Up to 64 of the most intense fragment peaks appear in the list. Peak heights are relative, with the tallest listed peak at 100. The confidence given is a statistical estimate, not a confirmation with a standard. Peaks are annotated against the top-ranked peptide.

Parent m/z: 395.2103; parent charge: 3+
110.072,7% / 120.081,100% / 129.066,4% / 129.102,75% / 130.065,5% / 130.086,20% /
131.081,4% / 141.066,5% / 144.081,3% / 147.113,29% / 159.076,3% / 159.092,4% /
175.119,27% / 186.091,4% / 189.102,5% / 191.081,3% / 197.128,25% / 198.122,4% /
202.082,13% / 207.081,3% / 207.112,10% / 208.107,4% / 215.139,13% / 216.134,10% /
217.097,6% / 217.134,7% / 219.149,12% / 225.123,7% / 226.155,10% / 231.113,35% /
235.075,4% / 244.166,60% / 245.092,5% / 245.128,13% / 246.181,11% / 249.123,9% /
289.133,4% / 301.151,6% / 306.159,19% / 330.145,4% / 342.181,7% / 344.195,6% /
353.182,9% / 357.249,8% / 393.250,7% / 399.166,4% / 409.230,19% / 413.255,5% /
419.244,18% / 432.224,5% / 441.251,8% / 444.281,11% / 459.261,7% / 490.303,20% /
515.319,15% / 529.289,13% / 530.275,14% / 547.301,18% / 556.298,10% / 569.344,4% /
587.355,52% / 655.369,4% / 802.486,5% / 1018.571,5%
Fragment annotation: 120.081 [immonium F]; 129.102 [y1-H2O]; 130.086 [y1-NH3]; 147.113 [y1]; 197.128 [y3++]; 207.081 [a2]; 235.075 [b2]; 246.181 [y2]; 342.181 [internal PPF]; 344.195 [internal PFV]; 393.250 [y3]; 441.251 [internal PPFV]; 490.303 [y4]; 587.355 [y5]; 802.486 [y7]; 1018.571 [y9-H2O]
Possible identities:
1. M[+15.9949]SFSKPPFVK (99%)
Elemental formula: C56H86N12O14S | Order not fixed by the main ion series: M1-S2, S4-K5

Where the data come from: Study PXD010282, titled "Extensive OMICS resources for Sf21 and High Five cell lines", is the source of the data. The study covers Spodoptera frugiperda and Trichoplusia ni. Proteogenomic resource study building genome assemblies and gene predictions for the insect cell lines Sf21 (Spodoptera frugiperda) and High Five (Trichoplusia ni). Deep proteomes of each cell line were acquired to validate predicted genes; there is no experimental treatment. Conditions of this sample: strain: Sf21; material: cells; extract: tryptic peptides, high pH reversed-phase prefractionated; method: MaxQuant Andromeda peak list, HCD FTMS. Protease: trypsin. Multiply charged fragments may be listed at their singly charged m/z, since the data were charge-deconvoluted.